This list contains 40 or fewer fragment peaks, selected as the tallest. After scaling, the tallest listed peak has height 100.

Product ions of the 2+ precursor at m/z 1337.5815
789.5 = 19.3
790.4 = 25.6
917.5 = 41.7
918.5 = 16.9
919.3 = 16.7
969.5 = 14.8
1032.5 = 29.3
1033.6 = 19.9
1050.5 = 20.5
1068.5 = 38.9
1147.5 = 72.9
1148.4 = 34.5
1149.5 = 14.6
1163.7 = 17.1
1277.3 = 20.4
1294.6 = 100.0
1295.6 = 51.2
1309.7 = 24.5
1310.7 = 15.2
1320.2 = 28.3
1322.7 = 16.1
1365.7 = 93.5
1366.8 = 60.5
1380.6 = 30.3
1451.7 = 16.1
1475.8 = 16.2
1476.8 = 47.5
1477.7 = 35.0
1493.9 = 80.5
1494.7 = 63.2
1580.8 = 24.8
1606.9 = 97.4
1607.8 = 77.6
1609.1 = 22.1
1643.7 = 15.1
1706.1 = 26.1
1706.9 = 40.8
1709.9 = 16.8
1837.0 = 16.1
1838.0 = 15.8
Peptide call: FMDSIDEMVIQAFDDQC(pam)TGANPR [good, 90%]
Modified residues: propionamide on C17
Theoretical neutral mass: 2673.1509 Da
Error: -0.9 ppm
Share of listed intensity explained: 73%
Bond coverage: 10 of 22
From protein: Aldehyde-alcohol dehydrogenase (adhE1, Q184F6)
Assignments:
m/z 789.5: y7
m/z 917.5: y8
m/z 1032.5: y9
m/z 1147.5: y10
m/z 1294.6: y11
m/z 1365.7: y12
m/z 1493.9: y13
m/z 1606.9: y14
m/z 1837.0: y16
m/z 969.5: b8
m/z 1068.5: b9
m/z 1309.7: b11
m/z 1380.6: b12
m/z 1050.5: b9-18
m/z 1163.7: b10-18
m/z 918.5: y8 iso1
m/z 1033.6: y9 iso1
m/z 1148.4: y10 iso1
m/z 1295.6: y11 iso1
m/z 1310.7: b11 iso1
m/z 1366.8: y12 iso1
m/z 1494.7: y13 iso1
m/z 1607.8: y14 iso1
m/z 1838.0: y16 iso1

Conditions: Organism(s): Clostridioides difficile 630. The study establishes 15N metabolic labeling for relative protein quantification in Clostridioides difficile 630Δerm. Cytosolic proteomes of cells grown in complex medium (BHI) and two minimal media (CDMM, CDCM), harvested in late exponential and early stationary phase in biological triplicates, were spiked with a 15N-labelled heavy standard and compared with label-free quantification (NSAF, LFQ). Experimental condition: strain: 630Δerm; material: cells; extract: cytosolic protein fraction; medium: brain heart infusion (BHI) complex medium; time: late exponential phase; internal standard: 15N-labelled cells grown on 15N-CDCM. Proteolytic enzyme: trypsin. Fragmentation by CID; spectra measured on LTQ Orbitrap Velos. MS2 resolution: low (0.5 m/z tolerance).